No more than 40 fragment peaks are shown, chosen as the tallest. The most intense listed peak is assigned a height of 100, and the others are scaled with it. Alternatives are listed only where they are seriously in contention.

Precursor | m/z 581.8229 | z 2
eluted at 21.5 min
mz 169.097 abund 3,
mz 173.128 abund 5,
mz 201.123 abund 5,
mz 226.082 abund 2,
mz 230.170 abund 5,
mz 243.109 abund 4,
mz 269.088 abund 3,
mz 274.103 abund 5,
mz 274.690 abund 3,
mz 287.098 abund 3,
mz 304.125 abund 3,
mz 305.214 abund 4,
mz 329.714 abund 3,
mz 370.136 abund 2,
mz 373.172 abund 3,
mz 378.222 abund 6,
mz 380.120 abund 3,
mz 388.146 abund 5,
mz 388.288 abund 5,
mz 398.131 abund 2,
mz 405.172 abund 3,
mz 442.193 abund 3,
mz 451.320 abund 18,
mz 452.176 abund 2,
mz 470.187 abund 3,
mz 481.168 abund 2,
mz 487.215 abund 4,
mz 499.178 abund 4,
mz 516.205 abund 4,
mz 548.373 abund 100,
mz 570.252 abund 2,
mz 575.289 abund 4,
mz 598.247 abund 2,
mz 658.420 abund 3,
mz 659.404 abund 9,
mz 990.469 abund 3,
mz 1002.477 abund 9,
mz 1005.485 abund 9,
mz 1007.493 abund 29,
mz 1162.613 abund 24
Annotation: 451.320 [y1 +K[+304.2071]]; 548.373 [y2 +P]; 201.123 [b2 +VT]; 373.172 [b4 +GD]; 487.215 [b5 +N]; 658.420 [y3-H2O]; 659.404 [y3-NH3]; 470.187 [b5-NH3]; 598.247 [b6-NH3]; 173.128 [a2]; 243.109 [internal NQ]; 274.103 [internal TGD]; 287.098 [internal GDN]; 388.146 [internal TGDN]; 305.214 [whole tag]
Peptide call: VTGDNQPK[+304.2071]
Probability: 0.99
Close rivals: none found
Formula: C43[13C]7H84N12[15N]2O17
Calculated monoisotopic mass: 1161.6314 Da
Cleavages seen: 5 of 7
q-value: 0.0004
Protein's organism: Mus musculus
Precursor neutral mass: 1161.631 Da
Stretches of unproven order: V1-T2, G3-D4

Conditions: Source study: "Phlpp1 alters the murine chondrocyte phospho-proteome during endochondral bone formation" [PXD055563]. Organism of origin: Mus musculus. Recorded for this sample: material: chondrocytes; extract: total protein (unenriched); fraction: 01. Protease for the digest: trypsin. MS used: Orbitrap Fusion Lumos.